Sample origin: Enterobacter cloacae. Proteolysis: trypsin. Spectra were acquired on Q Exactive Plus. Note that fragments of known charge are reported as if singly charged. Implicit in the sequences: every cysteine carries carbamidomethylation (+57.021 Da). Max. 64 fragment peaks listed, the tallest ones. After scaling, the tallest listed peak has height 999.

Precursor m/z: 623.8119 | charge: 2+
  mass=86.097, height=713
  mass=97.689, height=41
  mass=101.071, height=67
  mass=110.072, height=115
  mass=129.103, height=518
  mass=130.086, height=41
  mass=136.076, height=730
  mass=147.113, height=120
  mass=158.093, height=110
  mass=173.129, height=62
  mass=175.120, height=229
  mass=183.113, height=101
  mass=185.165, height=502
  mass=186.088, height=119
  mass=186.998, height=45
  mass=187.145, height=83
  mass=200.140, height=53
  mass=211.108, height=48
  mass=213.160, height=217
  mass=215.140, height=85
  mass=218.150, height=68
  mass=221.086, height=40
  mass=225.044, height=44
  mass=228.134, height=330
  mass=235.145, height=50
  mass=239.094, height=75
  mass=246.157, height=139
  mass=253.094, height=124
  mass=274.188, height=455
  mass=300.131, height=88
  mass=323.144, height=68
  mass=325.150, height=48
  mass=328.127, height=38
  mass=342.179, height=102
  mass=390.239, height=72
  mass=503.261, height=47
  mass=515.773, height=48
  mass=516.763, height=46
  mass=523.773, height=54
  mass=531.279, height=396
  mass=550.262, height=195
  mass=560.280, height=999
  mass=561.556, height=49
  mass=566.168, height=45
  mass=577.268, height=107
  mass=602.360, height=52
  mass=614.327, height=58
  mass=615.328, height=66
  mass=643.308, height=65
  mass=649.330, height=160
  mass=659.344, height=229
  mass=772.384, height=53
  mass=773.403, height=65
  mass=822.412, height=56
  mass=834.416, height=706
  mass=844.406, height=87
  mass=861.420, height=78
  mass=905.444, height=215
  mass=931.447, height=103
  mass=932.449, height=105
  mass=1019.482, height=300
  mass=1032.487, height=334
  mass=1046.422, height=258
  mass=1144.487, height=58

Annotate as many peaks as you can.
{"Imm-L/I": 86.097, "Imm-Q": 101.071, "y1-H2O": 129.103, "y1-NH3": 130.086, "y1": 147.113, "a2": 200.140, "b2-NH3": 211.108, "y2": 218.150, "b2": 228.134, "NNA internal": 300.131, "b3-NH3": 325.150, "b3": 342.179, "y4": 390.239, "y5": 550.262, "y6": 649.330, "y8": 834.416, "y9": 905.444, "y10": 1019.482}

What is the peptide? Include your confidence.
LNNAGQVCTAAK
P(correct): 99%